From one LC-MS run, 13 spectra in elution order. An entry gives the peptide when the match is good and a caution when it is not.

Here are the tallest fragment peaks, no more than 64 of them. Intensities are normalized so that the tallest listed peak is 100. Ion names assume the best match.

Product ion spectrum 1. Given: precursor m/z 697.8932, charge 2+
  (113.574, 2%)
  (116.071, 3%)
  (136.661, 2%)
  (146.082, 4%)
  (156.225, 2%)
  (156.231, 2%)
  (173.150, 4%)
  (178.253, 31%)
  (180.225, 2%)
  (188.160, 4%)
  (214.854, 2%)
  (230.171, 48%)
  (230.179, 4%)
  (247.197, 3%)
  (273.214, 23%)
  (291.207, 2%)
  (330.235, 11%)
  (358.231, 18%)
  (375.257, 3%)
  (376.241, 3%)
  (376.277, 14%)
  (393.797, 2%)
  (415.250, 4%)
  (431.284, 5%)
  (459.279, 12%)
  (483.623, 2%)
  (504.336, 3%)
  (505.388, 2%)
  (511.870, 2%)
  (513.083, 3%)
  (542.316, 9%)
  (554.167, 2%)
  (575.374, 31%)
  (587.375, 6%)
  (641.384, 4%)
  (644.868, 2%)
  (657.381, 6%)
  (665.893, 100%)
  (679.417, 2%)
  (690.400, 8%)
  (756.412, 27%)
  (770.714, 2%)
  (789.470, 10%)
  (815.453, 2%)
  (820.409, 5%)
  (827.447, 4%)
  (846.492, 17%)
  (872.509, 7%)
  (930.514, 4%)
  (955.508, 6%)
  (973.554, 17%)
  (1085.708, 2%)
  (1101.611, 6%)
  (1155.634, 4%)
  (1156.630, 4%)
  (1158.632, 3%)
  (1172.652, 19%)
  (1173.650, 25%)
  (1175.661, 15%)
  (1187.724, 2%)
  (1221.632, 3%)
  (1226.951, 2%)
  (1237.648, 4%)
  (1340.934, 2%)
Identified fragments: {"y1": 376.277, "y2": 504.336, "y3": 575.374, "y4": 690.400, "y5": 789.470, "b1": 358.231, "b2": 459.279, "b5": 820.409, "y6-CH4SO": 872.509, "y7-CH4SO": 973.554, "b3-CH4SO": 542.316, "b4-CH4SO": 641.384, "b5-CH4SO": 756.412, "b6-CH4SO": 827.447, "b7-CH4SO": 955.508, "a1": 330.235, "a2": 431.284, "parent-CH4SO++": 665.893, "tag ion": 230.171}
Top candidate: [TMT6plex]-QTM[Oxidation]VDAQK[TMT6plex]
Certainty: 99%
Calculated monoisotopic mass: 1393.7641 Da | Cleavages seen: 7 of 7 | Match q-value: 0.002 | Source protein: ABC transporter substrate-binding protein (Dhaf_1947, B8FR72) | Organism: Desulfitobacterium hafniense | Observed mass: 1393.772 Da | Order not shown by the fragments: none

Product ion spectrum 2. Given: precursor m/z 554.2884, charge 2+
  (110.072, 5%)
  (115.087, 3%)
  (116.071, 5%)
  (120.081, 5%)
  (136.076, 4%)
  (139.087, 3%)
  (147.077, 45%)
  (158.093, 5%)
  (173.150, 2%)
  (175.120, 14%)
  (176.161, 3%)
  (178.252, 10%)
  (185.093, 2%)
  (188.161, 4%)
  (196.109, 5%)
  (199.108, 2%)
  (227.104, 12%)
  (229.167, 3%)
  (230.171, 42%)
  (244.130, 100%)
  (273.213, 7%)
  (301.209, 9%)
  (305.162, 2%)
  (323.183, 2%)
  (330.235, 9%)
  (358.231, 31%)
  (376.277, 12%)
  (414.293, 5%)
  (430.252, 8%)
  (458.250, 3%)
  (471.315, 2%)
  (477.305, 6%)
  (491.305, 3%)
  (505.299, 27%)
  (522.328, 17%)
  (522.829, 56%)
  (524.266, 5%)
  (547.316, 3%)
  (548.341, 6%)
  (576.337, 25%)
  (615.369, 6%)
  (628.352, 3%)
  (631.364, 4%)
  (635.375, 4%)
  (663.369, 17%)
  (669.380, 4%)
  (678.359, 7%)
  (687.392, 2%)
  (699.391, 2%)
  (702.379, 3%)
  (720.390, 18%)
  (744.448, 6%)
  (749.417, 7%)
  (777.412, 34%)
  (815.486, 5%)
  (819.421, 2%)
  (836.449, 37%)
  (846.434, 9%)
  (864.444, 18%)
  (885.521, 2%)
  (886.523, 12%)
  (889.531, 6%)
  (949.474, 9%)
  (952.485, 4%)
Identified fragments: {"y1": 147.077, "y2": 244.130, "b1": 358.231, "b2": 505.299, "b3": 576.337, "b4": 663.369, "b5": 720.390, "b6": 777.412, "b7": 864.444, "y2-NH3": 227.104, "b5-H2O": 702.379, "b7-H2O": 846.434, "a1": 330.235, "a2": 477.305, "a3": 548.341, "a4": 635.375, "a6": 749.417, "a7": 836.449, "int. SP": 185.093, "immonium F": 120.081, "tag ion": 230.171}
Top candidate: [TMT6plex]-QFASGGSPQ
Certainty: 99%
Calculated monoisotopic mass: 1106.5559 Da | Cleavages seen: 8 of 8 | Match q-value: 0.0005 | Source protein: Small ribosomal subunit protein uS12 (rpsL, B8G1W1) | Organism: Desulfitobacterium hafniense | Observed mass: 1106.562 Da | Order not shown by the fragments: none

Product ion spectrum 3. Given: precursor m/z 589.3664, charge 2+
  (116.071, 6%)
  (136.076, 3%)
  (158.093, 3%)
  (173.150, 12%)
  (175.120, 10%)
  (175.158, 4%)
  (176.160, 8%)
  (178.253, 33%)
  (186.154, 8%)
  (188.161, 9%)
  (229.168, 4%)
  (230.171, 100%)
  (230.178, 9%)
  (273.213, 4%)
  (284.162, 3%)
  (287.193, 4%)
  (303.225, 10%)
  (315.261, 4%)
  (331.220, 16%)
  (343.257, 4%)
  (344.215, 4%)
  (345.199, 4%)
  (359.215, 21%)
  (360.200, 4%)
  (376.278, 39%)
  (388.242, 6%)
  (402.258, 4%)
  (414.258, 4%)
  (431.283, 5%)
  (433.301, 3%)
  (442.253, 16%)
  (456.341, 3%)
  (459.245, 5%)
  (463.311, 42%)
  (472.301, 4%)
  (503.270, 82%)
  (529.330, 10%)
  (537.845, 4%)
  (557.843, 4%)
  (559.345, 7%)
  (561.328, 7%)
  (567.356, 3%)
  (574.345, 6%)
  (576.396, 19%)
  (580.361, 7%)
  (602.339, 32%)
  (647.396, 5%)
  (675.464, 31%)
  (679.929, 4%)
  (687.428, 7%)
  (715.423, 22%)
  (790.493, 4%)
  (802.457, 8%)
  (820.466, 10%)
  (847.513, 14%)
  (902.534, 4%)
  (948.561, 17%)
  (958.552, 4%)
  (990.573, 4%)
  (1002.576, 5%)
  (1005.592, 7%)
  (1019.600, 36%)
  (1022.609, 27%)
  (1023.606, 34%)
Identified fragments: {"y1": 376.278, "y2": 463.311, "y3": 576.396, "y4": 675.464, "y5": 790.493, "y6": 847.513, "b1": 331.220, "b2": 388.242, "b3": 503.270, "b4": 602.339, "b5": 715.423, "b6": 802.457, "a1": 303.225, "a4": 574.345, "a5": 687.428, "parent-H2O++": 580.361, "tag ion": 230.171}
Top candidate: [TMT6plex]-TGDVISK[TMT6plex]
Certainty: 99%
Calculated monoisotopic mass: 1176.7120 Da | Cleavages seen: 6 of 6 | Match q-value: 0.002 | Source protein: Cupin 2 conserved barrel domain protein (Dhaf_1644, B8FPG5) | Organism: Desulfitobacterium hafniense | Observed mass: 1176.718 Da | Order not shown by the fragments: none

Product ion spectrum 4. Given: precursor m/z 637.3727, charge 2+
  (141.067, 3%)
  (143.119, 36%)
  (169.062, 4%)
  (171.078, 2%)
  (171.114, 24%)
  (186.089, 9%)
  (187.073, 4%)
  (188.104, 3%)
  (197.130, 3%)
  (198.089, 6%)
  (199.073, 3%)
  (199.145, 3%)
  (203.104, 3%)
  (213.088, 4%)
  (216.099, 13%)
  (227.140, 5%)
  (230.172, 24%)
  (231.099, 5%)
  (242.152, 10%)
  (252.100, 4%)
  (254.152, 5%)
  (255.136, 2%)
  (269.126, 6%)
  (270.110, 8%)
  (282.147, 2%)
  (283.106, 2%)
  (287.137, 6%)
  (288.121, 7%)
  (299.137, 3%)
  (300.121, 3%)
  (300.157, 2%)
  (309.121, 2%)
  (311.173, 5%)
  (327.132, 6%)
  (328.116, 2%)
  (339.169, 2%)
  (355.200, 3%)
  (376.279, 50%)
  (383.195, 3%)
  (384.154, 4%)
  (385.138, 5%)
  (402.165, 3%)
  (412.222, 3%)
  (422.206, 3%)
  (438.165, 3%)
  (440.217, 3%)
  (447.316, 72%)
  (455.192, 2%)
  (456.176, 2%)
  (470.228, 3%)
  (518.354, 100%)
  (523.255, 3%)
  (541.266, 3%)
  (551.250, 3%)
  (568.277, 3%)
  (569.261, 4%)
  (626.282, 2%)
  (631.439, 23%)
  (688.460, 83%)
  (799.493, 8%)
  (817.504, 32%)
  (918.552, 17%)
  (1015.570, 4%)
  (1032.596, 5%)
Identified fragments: {"y1": 376.279, "y2": 447.316, "y3": 518.354, "y4": 631.439, "y5": 688.460, "y6": 817.504, "y7": 918.552, "y8": 1032.596, "b2": 171.114, "b3": 242.152, "y6-H2O": 799.493, "y8-NH3": 1015.570, "b4-NH3": 339.169, "b5-NH3": 440.217, "b6-H2O": 568.277, "b6-NH3": 569.261, "b7-NH3": 626.282, "a2": 143.119, "int. EG-H2O": 169.062, "int. AN": 186.089, "int. EG": 187.073, "int. NT-CO": 188.104, "int. NT-H2O": 198.089, "int. TE-CO": 203.104, "int. TE-H2O": 213.088, "int. NT": 216.099, "int. TE": 231.099, "int. ANT-H2O": 269.126, "int. TEG-H2O": 270.110, "int. EGL-H2O": 282.147, "int. ANT": 287.137, "int. TEG": 288.121, "int. EGL": 300.157, "int. NTEG": 402.165, "tag ion": 230.172}
Top candidate: GLANTEGLAAK[TMT6plex]
Certainty: 99%
Calculated monoisotopic mass: 1272.7241 Da | Cleavages seen: 9 of 10 | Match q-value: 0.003 | Source protein: Uncharacterized protein (Dhaf_3720, B8FRH6) | Organism: Desulfitobacterium hafniense | Observed mass: 1272.731 Da | Order not shown by the fragments: G1-L2

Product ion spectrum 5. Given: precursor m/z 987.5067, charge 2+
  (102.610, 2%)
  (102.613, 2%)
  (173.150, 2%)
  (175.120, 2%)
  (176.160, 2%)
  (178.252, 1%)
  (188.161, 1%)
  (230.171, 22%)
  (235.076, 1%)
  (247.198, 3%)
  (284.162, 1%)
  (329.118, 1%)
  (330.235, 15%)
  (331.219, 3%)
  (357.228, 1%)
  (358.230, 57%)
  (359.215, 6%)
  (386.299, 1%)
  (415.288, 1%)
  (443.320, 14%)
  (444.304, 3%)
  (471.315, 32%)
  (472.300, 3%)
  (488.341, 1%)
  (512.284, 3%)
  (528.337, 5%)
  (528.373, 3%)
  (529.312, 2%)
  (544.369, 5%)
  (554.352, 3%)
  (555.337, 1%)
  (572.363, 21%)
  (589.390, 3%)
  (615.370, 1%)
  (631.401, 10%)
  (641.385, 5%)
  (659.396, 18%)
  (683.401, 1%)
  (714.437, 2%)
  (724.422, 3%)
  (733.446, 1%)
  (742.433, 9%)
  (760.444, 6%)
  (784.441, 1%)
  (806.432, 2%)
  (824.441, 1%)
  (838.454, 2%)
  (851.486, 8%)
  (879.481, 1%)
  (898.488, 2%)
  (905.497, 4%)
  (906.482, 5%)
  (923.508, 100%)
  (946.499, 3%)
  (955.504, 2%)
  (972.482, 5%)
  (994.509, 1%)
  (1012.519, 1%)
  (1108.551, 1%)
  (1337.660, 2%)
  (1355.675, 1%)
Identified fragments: {"y1": 175.120, "y5": 529.312, "y10": 1012.519, "y14": 1355.675, "b1": 359.215, "b2": 472.300, "y3-H2O": 357.228, "y5-NH3": 512.284, "y10-H2O": 994.509, "y11-H2O": 1108.551, "y14-H2O": 1337.660, "b3-CH4SO": 555.337, "b5-CH4SO": 683.401, "b6-CH4SO": 784.441, "b7-CH4SO": 898.488, "a1": 331.219, "a2": 444.304, "parent-CH4SO++": 955.504, "tag ion": 230.171}
Top candidate: [TMT6plex]-ELM[Oxidation]GATNP[Oxidation]ANANPGSIR
Certainty: 35%
Observed mass: 1972.999 Da

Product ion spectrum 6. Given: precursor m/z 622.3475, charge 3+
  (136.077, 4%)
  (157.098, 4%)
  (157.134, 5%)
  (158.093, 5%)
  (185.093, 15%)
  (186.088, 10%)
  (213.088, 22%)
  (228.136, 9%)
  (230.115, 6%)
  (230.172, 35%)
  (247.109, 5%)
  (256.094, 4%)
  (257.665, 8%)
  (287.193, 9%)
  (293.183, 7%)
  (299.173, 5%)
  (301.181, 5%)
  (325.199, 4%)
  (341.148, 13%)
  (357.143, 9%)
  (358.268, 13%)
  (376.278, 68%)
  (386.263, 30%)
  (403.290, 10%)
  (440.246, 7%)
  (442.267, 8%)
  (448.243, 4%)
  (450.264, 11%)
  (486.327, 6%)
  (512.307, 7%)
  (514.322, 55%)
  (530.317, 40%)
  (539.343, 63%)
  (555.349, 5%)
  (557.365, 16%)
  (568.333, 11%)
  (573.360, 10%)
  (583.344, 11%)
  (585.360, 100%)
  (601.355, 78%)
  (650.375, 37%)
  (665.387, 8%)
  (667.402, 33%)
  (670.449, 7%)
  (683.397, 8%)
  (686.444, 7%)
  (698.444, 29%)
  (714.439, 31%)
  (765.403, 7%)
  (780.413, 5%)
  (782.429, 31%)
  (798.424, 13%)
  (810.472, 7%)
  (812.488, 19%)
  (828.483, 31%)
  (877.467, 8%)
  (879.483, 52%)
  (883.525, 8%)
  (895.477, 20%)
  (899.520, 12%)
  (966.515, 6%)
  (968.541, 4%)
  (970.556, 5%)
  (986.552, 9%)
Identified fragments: none
Top candidate: not identified
Observed mass: 1864.021 Da

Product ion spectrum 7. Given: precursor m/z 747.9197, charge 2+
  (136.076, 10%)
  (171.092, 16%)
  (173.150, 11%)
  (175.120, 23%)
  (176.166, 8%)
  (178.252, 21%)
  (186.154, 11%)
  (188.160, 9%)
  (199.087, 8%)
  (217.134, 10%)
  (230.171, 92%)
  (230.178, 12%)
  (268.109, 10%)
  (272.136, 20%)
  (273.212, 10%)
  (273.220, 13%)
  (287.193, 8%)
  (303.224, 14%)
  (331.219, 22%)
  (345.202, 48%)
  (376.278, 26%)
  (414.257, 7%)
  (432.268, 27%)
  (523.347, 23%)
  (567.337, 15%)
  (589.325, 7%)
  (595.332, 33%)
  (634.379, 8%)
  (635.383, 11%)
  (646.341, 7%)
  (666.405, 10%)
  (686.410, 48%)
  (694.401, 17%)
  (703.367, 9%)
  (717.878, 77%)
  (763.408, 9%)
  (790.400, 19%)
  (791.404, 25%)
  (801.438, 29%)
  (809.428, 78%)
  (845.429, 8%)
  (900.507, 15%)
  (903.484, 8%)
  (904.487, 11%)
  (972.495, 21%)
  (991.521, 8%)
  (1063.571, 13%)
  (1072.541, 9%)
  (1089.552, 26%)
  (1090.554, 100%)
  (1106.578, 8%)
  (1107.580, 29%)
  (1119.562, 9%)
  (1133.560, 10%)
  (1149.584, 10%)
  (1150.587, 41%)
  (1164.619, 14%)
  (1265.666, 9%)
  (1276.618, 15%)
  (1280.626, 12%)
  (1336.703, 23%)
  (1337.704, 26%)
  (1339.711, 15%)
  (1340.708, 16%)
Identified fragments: {"y1": 376.278, "y2": 523.347, "y3": 686.410, "y4": 801.438, "y5": 900.507, "y6": 1063.571, "y7": 1164.619, "b1": 331.219, "b2": 432.268, "b3": 595.332, "b4": 694.401, "b5": 809.428, "b6": 972.495, "b7": 1119.562, "b2-H2O": 414.257, "a1": 303.224, "a3": 567.337, "a4": 666.405, "immonium Y": 136.076, "tag ion": 230.171}
Top candidate: [TMT6plex]-TTYVDYFK[TMT6plex]
Certainty: 99%
Calculated monoisotopic mass: 1493.8172 Da | Cleavages seen: 7 of 7 | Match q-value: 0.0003 | Source protein: GerMN domain-containing protein (Dhaf_0896, B8FY72) | Organism: Desulfitobacterium hafniense | Observed mass: 1493.825 Da | Order not shown by the fragments: none

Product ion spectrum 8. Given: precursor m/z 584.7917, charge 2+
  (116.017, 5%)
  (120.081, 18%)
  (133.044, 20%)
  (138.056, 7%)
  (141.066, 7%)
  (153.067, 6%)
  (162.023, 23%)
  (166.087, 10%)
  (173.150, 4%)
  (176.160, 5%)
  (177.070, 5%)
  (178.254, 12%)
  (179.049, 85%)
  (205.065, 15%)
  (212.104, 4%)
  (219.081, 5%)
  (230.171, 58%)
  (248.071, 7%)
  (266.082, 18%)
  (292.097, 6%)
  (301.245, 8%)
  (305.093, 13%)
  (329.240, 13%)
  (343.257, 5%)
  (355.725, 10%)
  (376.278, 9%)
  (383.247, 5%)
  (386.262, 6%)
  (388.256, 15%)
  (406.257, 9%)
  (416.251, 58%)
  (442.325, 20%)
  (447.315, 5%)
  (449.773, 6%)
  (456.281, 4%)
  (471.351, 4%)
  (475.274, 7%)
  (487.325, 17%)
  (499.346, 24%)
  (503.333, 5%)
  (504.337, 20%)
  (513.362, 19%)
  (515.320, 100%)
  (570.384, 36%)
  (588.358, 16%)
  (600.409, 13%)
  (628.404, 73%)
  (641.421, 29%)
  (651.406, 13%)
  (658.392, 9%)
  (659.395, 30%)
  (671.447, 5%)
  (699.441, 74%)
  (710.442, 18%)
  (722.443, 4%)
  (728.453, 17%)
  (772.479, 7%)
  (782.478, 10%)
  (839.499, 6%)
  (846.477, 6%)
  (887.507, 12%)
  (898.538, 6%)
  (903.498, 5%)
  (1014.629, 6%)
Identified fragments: {"y1": 179.049, "y2": 266.082, "b1": 416.251, "b2": 515.320, "b3": 628.404, "b4": 699.441, "b5": 846.477, "b6": 903.498, "y2-H2O": 248.071, "y3-H2O": 305.093, "b5-CH4SO": 782.478, "b6-CH4SO": 839.499, "a1": 388.256, "a2": 487.325, "a3": 600.409, "a4": 671.447, "int. M[Oxidation]G-CO": 177.070, "int. M[Oxidation]G": 205.065, "int. AM[Oxidation]": 219.081, "int. M[Oxidation]GS": 292.097, "immonium C(cam)": 133.044, "tag ion": 230.171}
Top candidate: [TMT6plex]-WVIAM[Oxidation]GSC[Carbamidomethyl]
Certainty: 99%
Calculated monoisotopic mass: 1167.5619 Da | Cleavages seen: 7 of 7 | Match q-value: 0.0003 | Source protein: NADH-quinone oxidoreductase subunit B (nuoB, B8FRK6) | Organism: Desulfitobacterium hafniense | Observed mass: 1167.569 Da | Order not shown by the fragments: none

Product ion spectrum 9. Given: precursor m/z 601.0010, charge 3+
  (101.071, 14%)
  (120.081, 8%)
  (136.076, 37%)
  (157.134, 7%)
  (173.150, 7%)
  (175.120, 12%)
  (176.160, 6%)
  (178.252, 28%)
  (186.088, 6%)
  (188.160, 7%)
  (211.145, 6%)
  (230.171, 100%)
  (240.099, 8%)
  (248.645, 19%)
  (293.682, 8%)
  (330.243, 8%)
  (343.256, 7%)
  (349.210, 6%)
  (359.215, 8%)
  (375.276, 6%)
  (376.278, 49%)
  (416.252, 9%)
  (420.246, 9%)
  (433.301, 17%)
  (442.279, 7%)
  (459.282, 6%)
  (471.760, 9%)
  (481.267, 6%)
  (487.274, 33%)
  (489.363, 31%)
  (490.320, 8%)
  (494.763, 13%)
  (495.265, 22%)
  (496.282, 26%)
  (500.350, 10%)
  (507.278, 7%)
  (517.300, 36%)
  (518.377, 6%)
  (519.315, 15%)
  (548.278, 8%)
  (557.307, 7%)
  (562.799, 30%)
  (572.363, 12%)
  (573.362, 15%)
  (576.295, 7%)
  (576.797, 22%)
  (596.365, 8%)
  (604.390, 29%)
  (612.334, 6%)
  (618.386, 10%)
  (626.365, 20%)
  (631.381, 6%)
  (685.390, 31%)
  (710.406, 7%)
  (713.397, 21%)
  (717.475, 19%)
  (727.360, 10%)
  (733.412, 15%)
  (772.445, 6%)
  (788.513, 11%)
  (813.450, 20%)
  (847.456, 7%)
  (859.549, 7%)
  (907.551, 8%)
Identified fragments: {"y1": 175.120, "y4": 442.279, "y6": 626.365, "y7": 713.397, "b1": 420.246, "b2": 519.315, "b3": 618.386, "b4": 733.412, "b5": 847.456, "immonium Q": 101.071, "tag ion": 230.171}
Top candidate: [TMT6plex]-W[Trp->Kynurenin]VVDNQLSPSPLGR
Certainty: 40%
Observed mass: 1799.981 Da

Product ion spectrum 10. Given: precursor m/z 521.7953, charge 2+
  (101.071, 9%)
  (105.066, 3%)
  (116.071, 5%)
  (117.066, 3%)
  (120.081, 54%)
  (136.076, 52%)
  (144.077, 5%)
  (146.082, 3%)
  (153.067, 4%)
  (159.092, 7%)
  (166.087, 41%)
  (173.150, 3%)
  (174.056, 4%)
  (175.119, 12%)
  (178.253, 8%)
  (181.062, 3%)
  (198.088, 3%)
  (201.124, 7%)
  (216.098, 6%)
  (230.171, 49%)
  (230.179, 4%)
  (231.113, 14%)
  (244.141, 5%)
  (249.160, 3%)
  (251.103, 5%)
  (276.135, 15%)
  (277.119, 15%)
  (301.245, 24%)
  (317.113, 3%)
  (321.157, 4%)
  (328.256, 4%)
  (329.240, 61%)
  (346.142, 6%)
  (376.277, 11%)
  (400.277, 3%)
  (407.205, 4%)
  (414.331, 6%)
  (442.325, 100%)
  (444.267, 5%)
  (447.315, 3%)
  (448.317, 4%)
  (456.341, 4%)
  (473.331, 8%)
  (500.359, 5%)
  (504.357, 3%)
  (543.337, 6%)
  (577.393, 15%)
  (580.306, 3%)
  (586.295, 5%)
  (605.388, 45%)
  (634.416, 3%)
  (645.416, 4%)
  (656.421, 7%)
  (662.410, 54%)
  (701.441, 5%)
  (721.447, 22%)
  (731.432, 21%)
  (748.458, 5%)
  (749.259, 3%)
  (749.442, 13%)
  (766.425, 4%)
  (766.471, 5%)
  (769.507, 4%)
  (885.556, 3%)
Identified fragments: {"y1": 166.087, "b1": 329.240, "b2": 442.325, "b3": 605.388, "b4": 662.410, "b5": 749.442, "y2-H2O": 276.135, "y2-NH3": 277.119, "b5-H2O": 731.432, "a1": 301.245, "a2": 414.331, "a3": 577.393, "a4": 634.416, "a5": 721.447, "int. SQ-H2O": 198.088, "int. SQ": 216.098, "immonium Q": 101.071, "immonium F": 120.081, "immonium Y": 136.076, "tag ion": 230.171}
Top candidate: [TMT6plex]-VLYGSQF
Certainty: 98%
Calculated monoisotopic mass: 1041.5698 Da | Cleavages seen: 6 of 6 | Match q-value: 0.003 | Source protein: 2-hydroxyglutaryl-CoA dehydratase D-component (Dhaf_3912, B8FSD9) | Organism: Desulfitobacterium hafniense | Observed mass: 1041.576 Da | Order not shown by the fragments: none

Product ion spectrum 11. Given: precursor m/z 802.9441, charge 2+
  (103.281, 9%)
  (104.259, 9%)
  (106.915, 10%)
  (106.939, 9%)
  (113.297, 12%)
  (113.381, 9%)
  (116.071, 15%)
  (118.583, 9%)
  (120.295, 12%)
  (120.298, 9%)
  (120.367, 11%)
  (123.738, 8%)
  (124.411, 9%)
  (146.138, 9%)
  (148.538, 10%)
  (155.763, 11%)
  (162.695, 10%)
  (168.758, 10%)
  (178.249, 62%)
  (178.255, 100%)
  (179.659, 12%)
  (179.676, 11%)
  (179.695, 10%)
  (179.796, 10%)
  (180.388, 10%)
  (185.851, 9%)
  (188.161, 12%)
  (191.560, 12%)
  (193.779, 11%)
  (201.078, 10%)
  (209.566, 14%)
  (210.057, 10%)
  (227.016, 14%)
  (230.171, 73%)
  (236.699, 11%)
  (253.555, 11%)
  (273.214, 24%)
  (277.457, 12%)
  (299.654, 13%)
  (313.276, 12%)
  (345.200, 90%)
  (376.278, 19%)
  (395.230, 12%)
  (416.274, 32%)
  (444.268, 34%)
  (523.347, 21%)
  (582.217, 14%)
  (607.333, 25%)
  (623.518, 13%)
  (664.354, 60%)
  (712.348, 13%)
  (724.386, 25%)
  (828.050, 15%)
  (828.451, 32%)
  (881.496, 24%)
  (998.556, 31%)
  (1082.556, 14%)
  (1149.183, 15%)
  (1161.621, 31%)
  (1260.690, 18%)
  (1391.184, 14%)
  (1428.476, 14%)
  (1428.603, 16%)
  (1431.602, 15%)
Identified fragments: {"y1": 376.278, "y2": 523.347, "y4": 828.451, "y6": 998.556, "y7": 1161.621, "y8": 1260.690, "b1": 345.200, "b2": 444.268, "b3": 607.333, "b4": 664.354, "y3-NH3": 724.386, "a2": 416.274, "tag ion": 230.171}
Top candidate: [TMT6plex]-DVYGISW[Dioxidation]FK[TMT6plex]
Certainty: 90%
Calculated monoisotopic mass: 1603.8652 Da | Cleavages seen: 7 of 8 | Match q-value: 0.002 | Source protein: Putative RNA methylase (Dhaf_3242, B8G1K8) | Organism: Desulfitobacterium hafniense | Observed mass: 1603.874 Da | Order not shown by the fragments: S6-W7

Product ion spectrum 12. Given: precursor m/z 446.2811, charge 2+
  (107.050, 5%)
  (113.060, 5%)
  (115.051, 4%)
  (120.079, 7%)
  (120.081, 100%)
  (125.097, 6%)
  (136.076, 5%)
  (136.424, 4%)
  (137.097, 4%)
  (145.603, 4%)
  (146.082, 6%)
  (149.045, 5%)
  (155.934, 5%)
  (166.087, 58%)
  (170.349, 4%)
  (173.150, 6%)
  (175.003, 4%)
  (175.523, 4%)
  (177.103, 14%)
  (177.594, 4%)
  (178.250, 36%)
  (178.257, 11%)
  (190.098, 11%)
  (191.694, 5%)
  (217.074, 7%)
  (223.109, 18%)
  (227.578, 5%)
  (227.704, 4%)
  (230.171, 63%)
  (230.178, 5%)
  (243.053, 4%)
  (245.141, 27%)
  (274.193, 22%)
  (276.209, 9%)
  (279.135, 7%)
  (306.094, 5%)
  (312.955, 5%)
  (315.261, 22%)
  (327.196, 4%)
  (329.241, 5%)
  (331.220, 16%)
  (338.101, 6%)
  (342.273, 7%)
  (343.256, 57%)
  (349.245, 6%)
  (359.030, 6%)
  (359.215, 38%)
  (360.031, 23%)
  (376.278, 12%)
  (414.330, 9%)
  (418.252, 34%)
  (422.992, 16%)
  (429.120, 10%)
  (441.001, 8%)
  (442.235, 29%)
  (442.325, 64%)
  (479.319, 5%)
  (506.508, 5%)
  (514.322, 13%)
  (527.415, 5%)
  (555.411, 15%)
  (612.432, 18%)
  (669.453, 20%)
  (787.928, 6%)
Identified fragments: {"y1": 166.087, "y2": 223.109, "b1": 343.256, "b2": 442.325, "b3": 555.411, "b4": 612.432, "b5": 669.453, "a1": 315.261, "a2": 414.330, "a3": 527.415, "int. GG": 115.051, "immonium F": 120.081, "tag ion": 230.171}
Top candidate: [TMT6plex]-IVIGGGF
Certainty: 98%
Calculated monoisotopic mass: 890.5428 Da | Cleavages seen: 6 of 6 | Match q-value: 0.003 | Source protein: Ferredoxin (Dhaf_2795, B8FXA0) | Organism: Desulfitobacterium hafniense | Observed mass: 890.548 Da | Order not shown by the fragments: none

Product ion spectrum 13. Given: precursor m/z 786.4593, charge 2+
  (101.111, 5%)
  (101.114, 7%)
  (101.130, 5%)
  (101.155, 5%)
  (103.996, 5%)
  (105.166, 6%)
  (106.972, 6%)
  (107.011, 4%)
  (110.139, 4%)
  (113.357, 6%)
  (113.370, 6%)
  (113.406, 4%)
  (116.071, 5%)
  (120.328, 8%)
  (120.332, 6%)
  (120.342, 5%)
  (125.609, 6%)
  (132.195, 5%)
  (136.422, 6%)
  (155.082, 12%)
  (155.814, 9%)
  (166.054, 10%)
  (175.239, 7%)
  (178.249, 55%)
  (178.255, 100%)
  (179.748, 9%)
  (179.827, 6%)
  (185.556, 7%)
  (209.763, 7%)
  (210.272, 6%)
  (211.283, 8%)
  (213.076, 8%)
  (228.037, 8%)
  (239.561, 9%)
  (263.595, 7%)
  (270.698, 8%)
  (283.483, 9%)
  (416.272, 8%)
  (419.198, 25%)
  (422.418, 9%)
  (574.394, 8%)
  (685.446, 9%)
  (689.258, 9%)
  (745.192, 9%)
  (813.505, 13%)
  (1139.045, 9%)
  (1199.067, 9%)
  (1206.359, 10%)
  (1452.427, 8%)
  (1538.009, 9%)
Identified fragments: {"y1": 166.054, "y4": 419.198, "b2": 416.272, "b5": 685.446, "b7": 813.505}
Top candidate: [TMT6plex]-VSIVGAGIAGVPGVM[Oxidation]
Certainty: 60%
Alternatives: [TMT6plex]-VSIVGAGIAGVP[Oxidation]GVM [10%]
The site of the modification is ambiguous.
Observed mass: 1570.904 Da

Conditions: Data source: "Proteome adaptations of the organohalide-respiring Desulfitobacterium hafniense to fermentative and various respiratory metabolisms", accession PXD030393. Taxonomy: Desulfitobacterium hafniense DCB-2. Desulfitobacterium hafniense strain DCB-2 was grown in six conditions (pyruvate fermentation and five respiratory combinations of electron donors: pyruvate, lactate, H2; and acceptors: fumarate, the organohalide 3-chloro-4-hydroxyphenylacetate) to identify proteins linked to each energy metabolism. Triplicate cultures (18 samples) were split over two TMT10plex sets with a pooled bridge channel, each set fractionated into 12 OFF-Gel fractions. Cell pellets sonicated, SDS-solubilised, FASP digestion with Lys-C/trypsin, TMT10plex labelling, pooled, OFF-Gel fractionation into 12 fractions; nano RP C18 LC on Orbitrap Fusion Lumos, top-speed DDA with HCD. Experimental condition: strain: DCB-2; material: cells; extract: OFF-Gel peptide fraction; fraction: 06. The proteins were cleaved with trypsin. Spectra were acquired by HCD fragmentation; the instrument was Orbitrap Fusion Lumos.